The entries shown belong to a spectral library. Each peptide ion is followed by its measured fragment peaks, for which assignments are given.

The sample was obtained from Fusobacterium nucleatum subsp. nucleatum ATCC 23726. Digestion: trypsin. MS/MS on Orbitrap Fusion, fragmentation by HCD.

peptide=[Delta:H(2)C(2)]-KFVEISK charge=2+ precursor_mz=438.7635
101.107 [0.04] (immonium K)
102.055 [0.06] (immonium E)
110.071 [0.05]
110.096 [0.23]
120.081 [0.15] (immonium F)
127.123 [0.35] (a_1)
129.102 [0.86] (y_1-H2O)
130.086 [0.51] (y_1-NH3)
136.076 [0.19]
147.113 [0.66] (y_1)
155.118 [0.37] (b_1)
171.113 [0.05]
173.437 [0.12]
175.120 [0.06]
198.125 [0.05]
199.108 [0.10]
201.124 [0.07] (IS internal)
211.144 [0.06]
216.134 [0.27] (y_2-H2O)
217.123 [0.05]
219.149 [0.08] (FV-CO internal)
229.125 [0.13]
231.148 [0.04]
233.094 [0.09]
234.145 [0.74] (y_2)
247.145 [0.11] (FV internal)
257.165 [0.14]
259.146 [0.04]
274.191 [0.07] (a_2)
285.161 [0.15] (b_2-NH3)
302.187 [0.12] (b_2)
312.159 [0.04]
342.200 [0.04] (VEI internal)
347.229 [0.19] (y_3)
356.228 [0.05]
357.215 [0.05]
373.257 [0.05] (a_3)
376.188 [0.19] (FVE internal)
383.242 [0.08] (b_3-H2O)
384.228 [0.21] (b_3-NH3)
389.238 [0.04]
401.254 [0.17] (b_3)
407.704 [0.07]
417.241 [0.07]
421.249 [0.04]
430.251 [0.37] (prec-NH3++)
431.247 [0.08]
458.259 [0.05] (y_4-H2O)
476.272 [0.10] (y_4)
485.273 [0.14]
502.307 [0.11] (a_4)
512.290 [0.05] (b_4-H2O)
513.271 [1.00] (b_4-NH3)
530.298 [0.49] (b_4)
575.340 [0.17] (y_5)
576.336 [0.07]
598.355 [0.07]
599.360 [0.08]
615.382 [0.09] (a_5)
626.353 [0.21] (b_5-NH3)
643.383 [0.13] (b_5)
713.387 [0.08] (b_6-NH3)
722.407 [0.17] (y_6)
731.408 [0.06]
Assignment confidence: 0.90

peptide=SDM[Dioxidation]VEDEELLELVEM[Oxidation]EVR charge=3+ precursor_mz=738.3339
157.061 [0.13]
173.416 [0.14]
173.455 [0.66]
175.071 [0.10] (a_2)
175.119 [0.48] (y_1)
185.165 [0.16]
203.066 [0.25] (b_2)
215.139 [0.27] (EL-CO internal)
229.119 [0.14] (VE internal)
235.111 [0.14]
243.135 [0.36] (EL internal)
245.076 [0.11] (ED internal)
274.188 [0.49] (y_2)
277.087 [0.09] (EM[Oxidation] internal)
279.065 [0.08] (DM[Dioxidation] internal)
350.105 [0.10]
354.164 [0.09]
356.115 [0.09]
356.218 [0.14] (ELL internal)
366.097 [0.92] (b_3)
374.120 [0.20] (EDE internal)
403.230 [0.18] (y_3)
437.171 [0.11] (a_4)
465.173 [0.17] (b_4)
469.203 [0.08]
486.270 [0.25] (y_4-CH4SO)
487.215 [0.10]
503.158 [0.10]
507.176 [0.12] (DM[Dioxidation]VE internal)
550.265 [0.42] (y_4)
594.207 [0.20] (b_5)
615.311 [0.89] (y_5-CH4SO)
616.295 [0.30]
662.297 [0.09]
679.311 [0.94] (y_5)
691.219 [0.10] (b_6-H2O)
695.304 [0.23]
709.240 [0.15] (b_6)
714.383 [0.82] (y_6-CH4SO)
715.377 [0.32]
778.379 [1.00] (y_6)
794.369 [0.27]
820.293 [0.16]
822.302 [0.10]
827.460 [0.59] (y_7-CH4SO)
838.283 [0.16] (b_7)
891.461 [0.65] (y_7)
907.455 [0.20]
938.494 [0.09]
949.321 [0.20] (b_8-H2O)
951.338 [0.23]
956.508 [0.70] (y_8-CH4SO)
967.321 [0.60] (b_8)
968.307 [0.22]
1002.490 [0.10] (y_8-H2O)
1020.505 [0.70] (y_8)
1036.486 [0.19]
1037.505 [0.09]
1064.413 [0.12]
1069.602 [0.28]
1070.581 [0.14]
1080.404 [0.35] (b_9)
1133.579 [0.22] (y_9)
1193.479 [0.14] (b_10)
Assignment confidence: 0.90

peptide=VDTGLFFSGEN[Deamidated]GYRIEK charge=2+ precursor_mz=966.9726
173.425 [0.12]
173.465 [0.09]
185.056 [0.04]
212.103 [0.05]
215.102 [0.06] (b_2)
231.061 [0.11]
243.135 [0.11]
256.092 [0.06] (DTG-H2O internal)
261.155 [0.13]
272.162 [0.07] (TGL internal)
274.104 [0.08] (DTG internal)
298.141 [0.06] (b_3-H2O)
316.151 [0.10] (b_3)
326.143 [0.08]
327.135 [0.05]
329.148 [0.04]
344.150 [0.13]
355.162 [0.07] (b_4-H2O)
358.161 [0.04]
359.195 [0.05]
373.170 [0.05] (b_4)
375.203 [0.06]
385.188 [0.04]
387.189 [0.10] (DTGL internal)
419.234 [0.04]
445.196 [0.07]
454.240 [0.06]
455.221 [0.15]
458.255 [0.06]
472.253 [1.00]
473.245 [0.15]
486.255 [0.07] (b_5)
534.257 [0.05]
557.256 [0.04]
585.330 [0.04]
588.306 [0.04]
620.261 [0.07]
637.330 [0.06]
659.348 [0.04]
699.371 [0.07]
765.427 [0.33] (y_6)
767.424 [0.04]
772.338 [0.05]
814.399 [0.07]
818.419 [0.04]
863.434 [0.04] (y_7-NH3)
880.453 [0.14] (y_7)
913.483 [0.05]
1025.477 [0.05]
1028.503 [0.12]
1029.489 [0.05]
1032.581 [0.04]
1066.506 [0.10] (y_9)
1067.530 [0.07]
1127.561 [0.04]
1153.550 [0.23] (y_10)
1175.577 [0.04]
1228.618 [0.06]
1274.608 [0.03]
1300.616 [0.23] (y_11)
1315.657 [0.09]
1447.694 [0.16] (y_12)
1449.675 [0.06]
1462.738 [0.04]
Assignment confidence: 0.95